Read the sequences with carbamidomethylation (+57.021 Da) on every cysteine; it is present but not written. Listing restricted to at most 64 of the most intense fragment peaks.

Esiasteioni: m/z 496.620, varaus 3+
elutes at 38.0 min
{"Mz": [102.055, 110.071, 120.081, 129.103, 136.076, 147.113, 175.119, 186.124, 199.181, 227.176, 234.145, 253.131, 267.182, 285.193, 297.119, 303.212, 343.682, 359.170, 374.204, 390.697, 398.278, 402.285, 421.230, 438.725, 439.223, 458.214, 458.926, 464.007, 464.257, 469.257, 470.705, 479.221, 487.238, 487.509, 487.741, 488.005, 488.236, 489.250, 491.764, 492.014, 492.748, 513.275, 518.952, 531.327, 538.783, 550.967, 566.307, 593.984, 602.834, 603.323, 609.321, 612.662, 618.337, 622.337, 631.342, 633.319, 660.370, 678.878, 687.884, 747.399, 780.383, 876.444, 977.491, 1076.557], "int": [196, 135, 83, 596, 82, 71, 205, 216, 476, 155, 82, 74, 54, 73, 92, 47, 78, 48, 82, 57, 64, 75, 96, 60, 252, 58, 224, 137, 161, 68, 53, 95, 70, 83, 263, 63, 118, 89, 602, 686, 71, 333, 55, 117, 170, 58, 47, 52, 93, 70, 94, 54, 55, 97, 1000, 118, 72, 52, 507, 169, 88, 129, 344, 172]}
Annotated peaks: 102.055 = immonium E | 175.119 = y1+ | 186.124 = GK internal | 199.181 = a2+ | 227.176 = b2+ | 285.193 = GKV internal | 303.212 = y2+ | 374.204 = y6++ | 398.278 = LGKV internal | 402.285 = y3+ | 421.230 = y11+++ | 438.725 = y7++ | 458.926 = y12+++ | 489.250 = y8++ | 531.327 = y4+ | 538.783 = y9++ | 602.834 = y10++ | 622.337 = y11-H2O++ | 631.342 = y11++ | 660.370 = y5+ | 678.878 = y12-H2O++ | 687.884 = y12++ | 747.399 = y6+ | 876.444 = y7+ | 977.491 = y8+ | 1076.557 = y9+
Peptide matches: {"ILGKVTESEEVKR": "99%"}
PTMs: none
Elemental formula: C64H114N18O22
Calculated monoisotopic mass: 1486.8355 Da
Intensity explained: 49%
Bond coverage: 12 of 12
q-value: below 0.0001
Observed mass: 1486.838 Da
Residues whose order the peaks leave open: none

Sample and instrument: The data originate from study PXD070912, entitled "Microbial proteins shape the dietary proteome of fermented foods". Experimental condition: material: tempeh; extract: SDS lysate, S-Trap tryptic peptides. Proteolytic enzyme: trypsin. Instrument: Orbitrap Exploris 480; fragmentation: HCD.